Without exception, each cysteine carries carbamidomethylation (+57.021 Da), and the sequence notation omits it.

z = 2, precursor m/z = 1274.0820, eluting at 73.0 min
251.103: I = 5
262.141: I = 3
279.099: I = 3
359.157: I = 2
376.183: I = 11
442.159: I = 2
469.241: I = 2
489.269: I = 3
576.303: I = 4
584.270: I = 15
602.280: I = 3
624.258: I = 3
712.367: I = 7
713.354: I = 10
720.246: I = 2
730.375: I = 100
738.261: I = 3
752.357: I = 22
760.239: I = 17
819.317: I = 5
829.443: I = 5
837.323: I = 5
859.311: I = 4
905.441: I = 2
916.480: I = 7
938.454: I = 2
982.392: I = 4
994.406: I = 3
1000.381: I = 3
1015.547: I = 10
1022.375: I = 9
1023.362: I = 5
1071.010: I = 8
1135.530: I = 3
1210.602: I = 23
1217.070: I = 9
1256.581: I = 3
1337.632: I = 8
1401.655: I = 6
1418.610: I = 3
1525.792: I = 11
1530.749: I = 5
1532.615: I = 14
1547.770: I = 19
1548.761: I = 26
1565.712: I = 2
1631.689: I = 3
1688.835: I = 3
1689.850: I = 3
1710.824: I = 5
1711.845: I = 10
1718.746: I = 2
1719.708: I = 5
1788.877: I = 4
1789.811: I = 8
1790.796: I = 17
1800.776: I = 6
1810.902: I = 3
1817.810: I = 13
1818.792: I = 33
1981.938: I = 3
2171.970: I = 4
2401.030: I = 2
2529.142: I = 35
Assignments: none made
Putative peptide: unidentified
Observed mass: 2546.149 Da

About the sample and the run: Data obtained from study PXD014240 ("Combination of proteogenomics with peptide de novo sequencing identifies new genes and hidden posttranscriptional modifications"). The origin of the sample is Sordaria macrospora. Recorded for this sample: strain: R19027 (wild type); genotype: wild type; genome: PRJNA391581; material: mycelium; time: 7 days; medium: BMM liquid medium; method: trypsin digestion, pH 8. Proteolysis: trypsin.